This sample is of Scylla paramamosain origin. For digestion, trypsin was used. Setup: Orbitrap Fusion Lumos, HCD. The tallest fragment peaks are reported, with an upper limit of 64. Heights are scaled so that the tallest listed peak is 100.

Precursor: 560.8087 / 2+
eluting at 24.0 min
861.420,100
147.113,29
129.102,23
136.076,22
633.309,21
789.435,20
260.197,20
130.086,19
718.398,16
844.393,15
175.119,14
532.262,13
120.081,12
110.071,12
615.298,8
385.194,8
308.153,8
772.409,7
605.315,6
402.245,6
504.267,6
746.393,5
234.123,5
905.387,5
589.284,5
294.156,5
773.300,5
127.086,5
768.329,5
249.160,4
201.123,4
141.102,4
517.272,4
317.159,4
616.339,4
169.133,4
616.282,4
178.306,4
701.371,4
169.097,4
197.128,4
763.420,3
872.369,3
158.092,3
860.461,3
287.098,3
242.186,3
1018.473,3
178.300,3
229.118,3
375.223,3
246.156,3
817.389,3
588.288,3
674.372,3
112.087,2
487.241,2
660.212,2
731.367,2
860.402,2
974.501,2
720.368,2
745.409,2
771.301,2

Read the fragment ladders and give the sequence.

The precursor's neutral mass is 1119.603 Da, given m/z 560.8087 and charge 2+.

y ions read from the C-terminal end; the starting point is water plus a proton (19.018):
y1 147.113: +128.095 = K
y2 260.197: +113.084 = L/I
y3 375.223: +115.026 = D
Going from the last y ion to the whole peptide (MH+): 745.39 = a stretch that the mass alone does not identify

b series, read from the N-terminus, beginning at a proton (1.007):
b(n) 385.194: +384.187 = a stretch that the mass alone does not identify
b(n) 532.262: +147.068 = F
b(n) 633.309: +101.047 = T
b(n) 746.393: +113.084 = L/I
b(n) 861.420: +115.027 = D
b(n) 974.501: +113.081 = L/I
Delta (MH+ - H2O - last b): 128.10 = K

Reading, N- to C-terminus: (384.187 Da)FTLDLK (unresolved stretches are given as masses). Mass does not tell L from I, so L stands for either.

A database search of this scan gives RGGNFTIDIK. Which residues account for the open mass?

The gap of 384.187 is RGGN, calculated 384.187.
Whole peptide: calculated 1119.604 Da, measured 1119.603.

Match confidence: 0.99
Ions assigned: y1 = 147.113, y2 = 260.197, y3 = 375.223, b4 = 385.194, b5 = 532.262, b6 = 633.309, b6^2 = 317.159, b7 = 746.393, b8 = 861.420, b9 = 974.501, y1-H2O = 129.102, y1-NH3 = 130.086, y2-H2O = 242.186, b6-H2O = 615.298, b6-NH3 = 616.282, b6-H2O^2 = 308.153, b8-NH3 = 844.393, a5 = 504.267, a6 = 605.315, a7 = 718.398, internal-ID-CO = 201.123, internal-ID = 229.118, Imm-R-NH3 = 112.087, Imm-F = 120.081
Likely also present: NFEDVDGVAR/2 at m/z 561.26, with y1 = 175.119, y2 = 246.156, y4 = 402.245, y5 = 517.272, y6 = 616.339, y7 = 731.367